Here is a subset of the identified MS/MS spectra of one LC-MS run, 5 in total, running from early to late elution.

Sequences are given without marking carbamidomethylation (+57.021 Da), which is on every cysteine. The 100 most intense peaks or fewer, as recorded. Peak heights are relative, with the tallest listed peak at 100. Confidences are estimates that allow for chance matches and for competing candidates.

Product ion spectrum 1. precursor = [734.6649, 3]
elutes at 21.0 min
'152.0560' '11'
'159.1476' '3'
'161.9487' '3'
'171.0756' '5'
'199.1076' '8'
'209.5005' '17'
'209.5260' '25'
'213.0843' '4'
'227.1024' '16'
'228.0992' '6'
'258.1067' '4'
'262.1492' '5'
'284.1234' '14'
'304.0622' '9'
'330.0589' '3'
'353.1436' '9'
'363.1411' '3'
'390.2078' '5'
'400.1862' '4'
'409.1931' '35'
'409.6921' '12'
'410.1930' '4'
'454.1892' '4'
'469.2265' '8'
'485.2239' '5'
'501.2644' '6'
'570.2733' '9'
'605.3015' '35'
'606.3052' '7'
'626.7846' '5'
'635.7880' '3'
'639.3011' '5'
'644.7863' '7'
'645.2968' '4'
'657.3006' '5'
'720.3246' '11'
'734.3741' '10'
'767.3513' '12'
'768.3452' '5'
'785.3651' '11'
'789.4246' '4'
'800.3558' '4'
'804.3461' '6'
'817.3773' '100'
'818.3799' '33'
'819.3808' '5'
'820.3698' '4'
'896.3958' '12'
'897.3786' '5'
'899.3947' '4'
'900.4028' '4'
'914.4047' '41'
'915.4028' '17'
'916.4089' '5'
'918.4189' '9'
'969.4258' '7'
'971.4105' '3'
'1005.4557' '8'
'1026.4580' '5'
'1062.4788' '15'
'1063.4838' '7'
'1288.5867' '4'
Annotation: 199.1076: b2, 213.0843: PD internal, 227.1024: EP internal, 258.1067: QE internal, 262.1492: y2, 284.1234: PEG internal, 390.2078: y3, 400.1862: y7-H2O++, 409.1931: y7++, 409.6921: y7++ iso1, 410.1930: y7++ iso2, 469.2265: PLEE internal, 570.2733: b5, 605.3015: y5, 606.3052: y5 iso1, 635.7880: y12-H2O++, 639.3011: b6-H2O, 644.7863: y12++, 657.3006: b6, 720.3246: y6, 767.3513: b7-H2O, 768.3452: b7-NH3, 785.3651: b7, 800.3558: y7-NH3, 817.3773: y7, 818.3799: y7 iso1, 819.3808: y7 iso2, 896.3958: b8-H2O, 897.3786: b8-NH3, 914.4047: b8, 915.4028: b8 iso1, 916.4089: b8 iso2, 918.4189: y8, 1005.4557: y9, 1062.4788: y10, 1063.4838: y10 iso1, 1288.5867: y12
Candidates, best first: {"TPLEESQEPEGSTPDSQQSR": "99%"}
Error: +0.4 ppm; Bonds covered: 13 of 19; Order taken from the database: T1-P2, L3-E5, P9-E10, S16-Q17, S19-R20

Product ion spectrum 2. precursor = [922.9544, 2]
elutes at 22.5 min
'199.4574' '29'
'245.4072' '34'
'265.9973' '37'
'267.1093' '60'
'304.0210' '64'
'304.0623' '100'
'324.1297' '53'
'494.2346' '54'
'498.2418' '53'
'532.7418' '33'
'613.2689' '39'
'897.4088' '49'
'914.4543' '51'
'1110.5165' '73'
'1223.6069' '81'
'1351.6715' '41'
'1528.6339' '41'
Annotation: 267.1093: b2, 324.1297: b3, 494.2346: b5, 498.2418: y4, 613.2689: y5, 897.4088: y8, 1110.5165: y10, 1223.6069: y11, 1351.6715: y12
Candidates, best first: {"EHGAVQINVGQVDEHGR": "99%"}
Error: +0.9 ppm; Bonds covered: 8 of 16; Order taken from the database: E1-H2, A4-V5, N8-V9, G10-V12, E14-R17

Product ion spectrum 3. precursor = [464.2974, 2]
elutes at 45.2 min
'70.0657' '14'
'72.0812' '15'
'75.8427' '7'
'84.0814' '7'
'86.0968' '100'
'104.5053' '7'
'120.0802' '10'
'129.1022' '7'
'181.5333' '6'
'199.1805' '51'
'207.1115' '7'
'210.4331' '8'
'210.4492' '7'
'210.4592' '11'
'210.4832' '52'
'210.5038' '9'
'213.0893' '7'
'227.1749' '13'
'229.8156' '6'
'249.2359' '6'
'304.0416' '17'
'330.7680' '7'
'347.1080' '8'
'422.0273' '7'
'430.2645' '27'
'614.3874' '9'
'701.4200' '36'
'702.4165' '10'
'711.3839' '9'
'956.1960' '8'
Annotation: 70.0657: immonium P, 72.0812: immonium V, 84.0814: immonium K-NH3, 86.0968: immonium L/I, 129.1022: y1-H2O, 199.1805: a2, 227.1749: b2, 430.2645: y4, 614.3874: y6, 701.4200: y7
Candidates, best first: {"LLSALPSVK": "90%"}
Error: +0.2 ppm; Bonds covered: 3 of 8; Order taken from the database: A4-L5, P6-K9

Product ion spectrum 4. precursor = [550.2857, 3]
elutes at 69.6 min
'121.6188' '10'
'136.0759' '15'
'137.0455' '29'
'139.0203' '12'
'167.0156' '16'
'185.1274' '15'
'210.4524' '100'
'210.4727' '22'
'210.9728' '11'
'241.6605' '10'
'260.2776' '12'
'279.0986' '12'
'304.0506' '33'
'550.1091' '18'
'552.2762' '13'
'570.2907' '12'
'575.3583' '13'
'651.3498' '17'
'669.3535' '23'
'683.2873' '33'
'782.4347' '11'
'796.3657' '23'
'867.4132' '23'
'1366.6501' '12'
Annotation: 136.0759: immonium Y, 552.2762: b6-H2O, 570.2907: b6, 651.3498: b7-H2O, 669.3535: b7, 683.2873: y5, 782.4347: b8, 796.3657: y6, 867.4132: y7
Candidates, best first: {"TPNGSIVIALYDEEK": "90%"}
Error: -0.2 ppm; Bonds covered: 5 of 14; Order taken from the database: T1-I6, Y11-K15

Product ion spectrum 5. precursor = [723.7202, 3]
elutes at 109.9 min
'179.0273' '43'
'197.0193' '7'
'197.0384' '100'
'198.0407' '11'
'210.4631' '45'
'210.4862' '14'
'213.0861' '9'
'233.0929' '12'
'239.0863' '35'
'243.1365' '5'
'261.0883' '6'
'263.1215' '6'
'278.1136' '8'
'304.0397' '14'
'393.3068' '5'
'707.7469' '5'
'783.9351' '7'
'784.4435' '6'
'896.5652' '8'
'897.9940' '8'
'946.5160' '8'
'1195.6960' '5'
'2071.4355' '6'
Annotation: 261.0883: b2-NH3, 278.1136: b2, 783.9351: y14++, 784.4435: y14++ iso1, 896.5652: y8, 897.9940: y16++, 946.5160: y17++, 1195.6960: y11
Candidates, best first: {"YNPDIELEDAIHTAILTLK": "90%"}
Error: +1.0 ppm; Bonds covered: 5 of 18; Order taken from the database: Y1-N2, D4-I5, E6-E8, D9-I11, H12-K19

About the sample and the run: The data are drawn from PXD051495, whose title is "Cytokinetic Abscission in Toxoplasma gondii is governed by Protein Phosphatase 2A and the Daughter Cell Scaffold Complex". The specimen is from Toxoplasma gondii. Parasite lysates immunoprecipitated with anti-Ty or anti-myc on protein A beads; iST kit (IP) or urea/trypsin in-solution digestion (input); nanoLC C18 90 min gradient, Q Exactive HF, data-dependent HCD. Protein digestion was performed with trypsin. Acquisition instrument: Q Exactive HF.